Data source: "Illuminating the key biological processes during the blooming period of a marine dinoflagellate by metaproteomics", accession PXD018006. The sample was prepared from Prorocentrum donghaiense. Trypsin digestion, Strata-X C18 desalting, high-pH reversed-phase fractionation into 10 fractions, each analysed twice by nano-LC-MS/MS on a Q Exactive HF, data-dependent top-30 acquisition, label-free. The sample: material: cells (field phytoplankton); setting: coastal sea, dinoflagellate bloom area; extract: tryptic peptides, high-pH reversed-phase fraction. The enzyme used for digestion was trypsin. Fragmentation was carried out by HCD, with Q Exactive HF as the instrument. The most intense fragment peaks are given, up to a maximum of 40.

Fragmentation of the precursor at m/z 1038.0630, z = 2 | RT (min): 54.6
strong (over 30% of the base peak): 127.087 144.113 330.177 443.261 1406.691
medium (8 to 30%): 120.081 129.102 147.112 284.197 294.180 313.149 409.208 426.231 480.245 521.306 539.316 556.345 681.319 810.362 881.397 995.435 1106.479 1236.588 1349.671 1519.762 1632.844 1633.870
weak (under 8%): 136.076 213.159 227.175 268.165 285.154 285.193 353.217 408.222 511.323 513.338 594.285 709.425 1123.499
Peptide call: SAK(carb)ILLGLLQNAESNADFK, 90%
Chemical formula: C91H151N25O30; Matched intensity: 78%; Bonds covered: 16 of 18; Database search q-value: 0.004; Observed mass: 2074.111 Da
Identified fragments:
mz,ion
147.112,y1 +K
294.180,y2 +F
409.208,y3 +D
480.245,y4 +A
594.285,y5 +N
681.319,y6 +S
810.362,y7 +E
881.397,y8 +A
995.435,y9 +N
1123.499,y10 +Q
1236.588,y11 +L
1349.671,y12 +L
1406.691,y13 +G
1519.762,y14 +L
1632.844,y15 +L
330.177,b3 +SAK(carb)
443.261,b4 +I
556.345,b5 +L
129.102,y1-H2O
1106.479,y10-NH3
313.149,b3-NH3
426.231,b4-NH3
539.316,b5-NH3
709.425,b7-NH3
227.175,internal-IL
284.197,internal-LLG
285.193,internal-K(carb)I
120.081,Imm-F